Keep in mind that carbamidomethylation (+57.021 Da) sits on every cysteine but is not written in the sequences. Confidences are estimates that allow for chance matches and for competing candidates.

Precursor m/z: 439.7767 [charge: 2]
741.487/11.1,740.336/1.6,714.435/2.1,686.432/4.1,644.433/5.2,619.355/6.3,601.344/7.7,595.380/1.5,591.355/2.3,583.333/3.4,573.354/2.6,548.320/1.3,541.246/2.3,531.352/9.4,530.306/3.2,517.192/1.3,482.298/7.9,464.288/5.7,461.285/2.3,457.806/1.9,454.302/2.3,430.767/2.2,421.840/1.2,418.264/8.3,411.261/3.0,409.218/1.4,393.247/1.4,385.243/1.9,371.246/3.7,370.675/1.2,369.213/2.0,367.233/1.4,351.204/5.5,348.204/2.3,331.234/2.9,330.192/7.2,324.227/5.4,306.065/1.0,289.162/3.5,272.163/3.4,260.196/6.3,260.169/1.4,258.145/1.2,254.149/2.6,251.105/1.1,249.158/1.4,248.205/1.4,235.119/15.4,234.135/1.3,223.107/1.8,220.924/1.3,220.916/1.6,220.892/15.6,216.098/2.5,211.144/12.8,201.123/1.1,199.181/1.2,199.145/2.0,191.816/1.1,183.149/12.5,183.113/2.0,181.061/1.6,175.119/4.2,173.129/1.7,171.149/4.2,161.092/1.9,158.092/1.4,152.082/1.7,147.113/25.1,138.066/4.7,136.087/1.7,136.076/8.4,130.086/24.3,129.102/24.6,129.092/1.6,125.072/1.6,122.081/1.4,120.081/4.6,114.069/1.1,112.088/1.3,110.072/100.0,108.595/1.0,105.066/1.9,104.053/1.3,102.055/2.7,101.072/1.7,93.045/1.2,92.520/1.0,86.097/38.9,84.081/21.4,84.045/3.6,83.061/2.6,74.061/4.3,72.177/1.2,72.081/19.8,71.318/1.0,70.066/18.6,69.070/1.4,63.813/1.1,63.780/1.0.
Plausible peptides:
  HPIISALK | 0.99
PTMs: none
Chemical formula: C41H71N11O10
Precursor error: +0.4 ppm
Share of listed intensity explained: 70%
Bond coverage: 7 of 7
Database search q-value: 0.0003
Species: Plasmodium falciparum
Stretches of unproven order: none
Annotated peaks:
147.113 → y1
260.196 → y2
331.234 → y3
418.264 → y4
531.352 → y5
644.433 → y6
741.487 → y7
371.246 → y7^2
235.119 → b2
348.204 → b3
461.285 → b4
548.320 → b5
619.355 → b6
129.102 → y1-H2O
130.086 → y1-NH3
201.123 → y4-NH3^2
330.192 → b3-H2O
530.306 → b5-H2O
601.344 → b6-H2O
714.435 → b7-H2O
430.767 → precursor-H2O^2
183.149 → PI-CO internal
211.144 → PI internal
254.149 → ISA-H2O internal
272.163 → ISA internal
324.227 → PII internal
385.243 → IISA internal
411.261 → PIIS internal
482.298 → PIISA internal
595.380 → PIISAL internal
70.066 → imm. P
84.081 → imm. K-NH3
86.097 → imm. L/I
110.072 → imm. H

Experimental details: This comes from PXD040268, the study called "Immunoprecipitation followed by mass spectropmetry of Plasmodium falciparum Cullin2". The sample analysed here came from Plasmodium falciparum 3D7. Sample details: material: asexual blood-stage parasites (saponin-isolated); genotype: PfCullin-2-cDDHA knock-in (HA-tagged); treatment: bait PfCullin-2-HA; extract: anti-HA immunoprecipitate. The protein sample was treated with trypsin for digestion. Instrument and fragmentation method: Q Exactive HF, HCD.